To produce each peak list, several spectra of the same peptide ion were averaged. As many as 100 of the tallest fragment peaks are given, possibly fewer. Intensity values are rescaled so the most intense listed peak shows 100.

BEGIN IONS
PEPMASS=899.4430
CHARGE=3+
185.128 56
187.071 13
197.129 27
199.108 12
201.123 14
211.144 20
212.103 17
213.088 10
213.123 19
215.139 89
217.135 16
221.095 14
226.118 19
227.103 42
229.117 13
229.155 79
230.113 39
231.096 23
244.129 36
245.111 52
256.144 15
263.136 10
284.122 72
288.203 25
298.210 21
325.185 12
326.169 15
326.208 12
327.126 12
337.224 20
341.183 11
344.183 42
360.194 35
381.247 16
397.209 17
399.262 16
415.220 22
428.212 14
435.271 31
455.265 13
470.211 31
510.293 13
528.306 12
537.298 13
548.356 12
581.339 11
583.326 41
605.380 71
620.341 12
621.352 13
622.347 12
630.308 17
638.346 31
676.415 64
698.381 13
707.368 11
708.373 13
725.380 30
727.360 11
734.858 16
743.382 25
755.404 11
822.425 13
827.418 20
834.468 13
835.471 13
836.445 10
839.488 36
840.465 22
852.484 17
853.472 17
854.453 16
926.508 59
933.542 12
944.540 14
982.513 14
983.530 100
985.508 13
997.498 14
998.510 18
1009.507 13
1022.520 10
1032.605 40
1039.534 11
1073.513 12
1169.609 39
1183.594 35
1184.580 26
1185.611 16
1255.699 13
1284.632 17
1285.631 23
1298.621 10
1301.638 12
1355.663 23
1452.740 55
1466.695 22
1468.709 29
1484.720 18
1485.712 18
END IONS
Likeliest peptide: ALLTESQPWW[Dioxidation]PADWGSYAGLFIR - 55%; ALLTESQPW[Dioxidation]WPADWGSYAGLFIR - 45%
Too few site-determining ions to place the modification firmly.
Ions assigned for the leading candidate: y9+ (983.530); int. PAD (284.122); y5+ (605.380); y6+ (676.415); y8+ (926.508); b2+ (185.128); y13+ (1452.740); int. LTE (344.183); y10+ (1169.609); y7+ (839.488); y3+ (435.271); b7-H2O+ (725.380); b7+ (743.382); y2+ (288.203); y12+ (1355.663); y11+ 13C (1285.631); b8+ (840.465); b3+ (298.210); y11+ (1284.632); b4-H2O+ (381.247); b4+ (399.262); int. LTE-H2O (326.169); b8-H2O+ (822.425); b9-NH3+ (1009.507); b5-H2O+ (510.293); b5+ (528.306); y4+ (548.356)

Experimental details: Origin (species): Escherichia coli. The experiment used HCD for fragmentation.